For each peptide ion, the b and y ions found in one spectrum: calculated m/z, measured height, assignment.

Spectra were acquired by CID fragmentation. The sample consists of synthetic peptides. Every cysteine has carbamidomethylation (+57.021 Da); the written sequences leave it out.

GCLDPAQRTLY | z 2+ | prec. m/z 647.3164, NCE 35
218.059 4 <b2>
295.165 3 <y2>
331.143 3 <b3>
424.735 1 <y7++>
446.170 10 <b4>
449.714 1 <b8++>
500.237 8 <b9++>
538.790 4 <y9++>
543.223 29 <b5>
552.314 6 <y4>
556.779 100 <b10++>
614.260 3 <b6>
618.806 5 <y10++>
680.373 2 <y5>
742.319 5 <b7>
848.462 21 <y7>
898.420 2 <b8>
963.489 8 <y8>
999.468 6 <b9>
1076.573 2 <y9>
1112.552 4 <b10>

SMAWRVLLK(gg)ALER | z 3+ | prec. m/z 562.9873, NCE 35
175.119 4 <y1>
219.080 15 <b2>
244.645 2 <y4++>
290.117 5 <b3>
304.162 17 <y2>
366.187 14 <b6++>
417.246 33 <y3>
422.729 14 <b7++>
476.196 4 <b4>
479.271 14 <b8++>
488.283 43 <y4>
528.332 3 <y8++>
600.340 22 <b9++>
606.383 20 <y9++>
632.297 17 <b5>
635.858 16 <b10++>
692.400 7 <b11++>
699.422 25 <y10++>
730.421 23 <y5>
731.366 39 <b6>
734.941 100 <y11++>
756.921 4 <b12++>
800.461 4 <y12++>
843.505 12 <y6>
844.450 23 <b7>
956.589 2 <y7>
957.534 23 <b8>

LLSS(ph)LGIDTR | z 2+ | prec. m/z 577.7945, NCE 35
175.119 3 <y1>
227.175 26 <b2>
276.167 63 <y2>
314.207 6 <b3>
391.194 29 <y3>
464.710 9 <y8++>
481.206 3 <b4>
504.278 13 <y4>
521.252 16 <y9++>
561.299 100 <y5>
594.290 3 <b5>
674.383 13 <y6>
764.395 9 <b7>
841.382 11 <y7>
879.422 31 <b8>
928.414 78 <y8>
980.470 1 <b9>
1041.498 1 <y9>

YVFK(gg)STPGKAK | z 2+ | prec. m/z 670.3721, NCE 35
218.150 5 <y2>
263.139 5 <b2>
346.245 2 <y3>
403.266 1 <y4>
410.207 4 <b3>
465.772 8 <y8++>
469.243 2 <b7++>
500.319 43 <y5>
539.306 100 <y9++>
588.840 9 <y10++>
597.319 5 <b10++>
601.367 19 <y6>
652.345 60 <b4>
688.399 40 <y7>
739.377 8 <b5>
840.425 12 <b6>
930.537 15 <y8>
937.478 1 <b7>
1077.605 18 <y9>
1122.594 9 <b9>
1193.631 8 <b10>

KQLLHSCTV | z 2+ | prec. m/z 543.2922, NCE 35
219.134 11 <y2>
242.168 4 <b4++>
257.161 6 <b2>
302.131 2 <y5++>
310.698 2 <b5++>
354.214 7 <b6++>
358.673 2 <y6++>
370.245 17 <b3>
379.165 16 <y3>
434.229 28 <b7++>
466.197 26 <y4>
479.245 9 <y8++>
483.329 44 <b4>
484.753 100 <b8++>
603.255 76 <y5>
620.388 92 <b5>
707.420 22 <b6>
716.340 28 <y6>
829.424 30 <y7>
867.451 17 <b7>
957.482 27 <y8>
968.498 3 <b8>

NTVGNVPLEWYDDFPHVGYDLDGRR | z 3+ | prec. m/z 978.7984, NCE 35
388.242 2 <y3>
476.236 2 <y8++>
585.299 5 <b6>
616.353 1 <y5>
642.826 5 <y11++>
682.352 1 <b7>
716.360 10 <y12++>
773.873 5 <y13++>
795.436 1 <b8>
831.387 2 <y14++>
912.919 4 <y15++>
951.464 1 <y8>
1005.958 3 <y16++>
1070.480 3 <y17++>
1160.021 2 <b20++>
1175.548 100 <y19++>
1225.082 10 <y20++>
1273.621 3 <b11>
1282.104 10 <y21++>
1302.588 3 <b23++>
1310.614 61 <y22++>
1360.149 19 <y23++>
1431.713 3 <y12>
1503.675 2 <b13>